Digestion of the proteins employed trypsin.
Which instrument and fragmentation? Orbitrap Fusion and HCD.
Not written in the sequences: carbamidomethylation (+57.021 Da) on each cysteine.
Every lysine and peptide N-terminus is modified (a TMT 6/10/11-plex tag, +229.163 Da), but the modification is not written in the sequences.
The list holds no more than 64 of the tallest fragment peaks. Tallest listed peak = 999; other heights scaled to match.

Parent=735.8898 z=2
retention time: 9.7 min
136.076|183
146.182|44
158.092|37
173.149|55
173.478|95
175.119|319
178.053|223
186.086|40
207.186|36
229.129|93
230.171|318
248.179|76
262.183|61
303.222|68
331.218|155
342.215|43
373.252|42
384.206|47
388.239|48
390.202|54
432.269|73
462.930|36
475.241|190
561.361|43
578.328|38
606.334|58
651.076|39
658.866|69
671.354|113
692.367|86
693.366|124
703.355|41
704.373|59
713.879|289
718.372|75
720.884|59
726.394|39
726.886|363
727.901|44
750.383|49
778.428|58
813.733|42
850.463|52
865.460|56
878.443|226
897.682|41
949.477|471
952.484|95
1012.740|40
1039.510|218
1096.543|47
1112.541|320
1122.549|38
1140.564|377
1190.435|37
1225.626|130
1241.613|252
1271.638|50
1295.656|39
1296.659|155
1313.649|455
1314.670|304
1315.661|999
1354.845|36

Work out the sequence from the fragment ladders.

Precursor: m/z 735.8898; charge: 2+; neutral mass: 1469.765 Da.

y ladder as read from the C-terminus, with water plus a proton (19.018) as the base:
y1 175.119: +156.101 = R
y ion 778.428: +603.309 = a gap, not read here
y ion 865.460: +87.032 = S
y ion 952.484: +87.024 = S
y ion 1039.510: +87.026 = S
y ion 1140.564: +101.054 = T
The whole peptide (MH+) lies 330.21 above the last y ion, matching T with the terminal +229.16

b fragments, read from the N-terminus, starting with one proton (1.007):
b1 331.218: +330.211 = T with the terminal +229.16
b2 432.269: +101.051 = T
b4 606.334: +174.065 = a gap consistent with S + S
b5 693.366: +87.032 = S
b6 750.383: +57.017 = G
b7 878.443: +128.060 = Q
b8 949.477: +71.034 = A
b9 1112.541: +163.064 = Y
b10 1225.626: +113.085 = L/I
b11 1296.659: +71.033 = A
Interval from the last b ion to the full peptide (MH+ less H2O): 156.10 = R

Sequence matched: TTSSSGQAYIAR (theoretical mass 1469.768 Da). Caveat: nothing in these steps tells L from I.

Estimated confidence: very high, 99%
Peak assignments: 136.076 = immonium Y, 158.092 = y1-NH3+, 175.119 = y1+, 186.086 = internal-GQ, 229.129 = y2-NH3+, 230.171 = tag ion, 303.222 = a1+, 331.218 = b1+, 342.215 = y3-NH3+, 432.269 = b2+, 606.334 = b4+, 693.366 = b5+, 704.373 = y6-NH3+, 726.886 = p-H2O++, 750.383 = b6+, 778.428 = y7+, 865.460 = y8+, 878.443 = b7+, 949.477 = b8+, 952.484 = y9+, 1039.510 = y10+, 1112.541 = b9+, 1122.549 = y11-H2O+, 1140.564 = y11+, 1225.626 = b10+, 1296.659 = b11+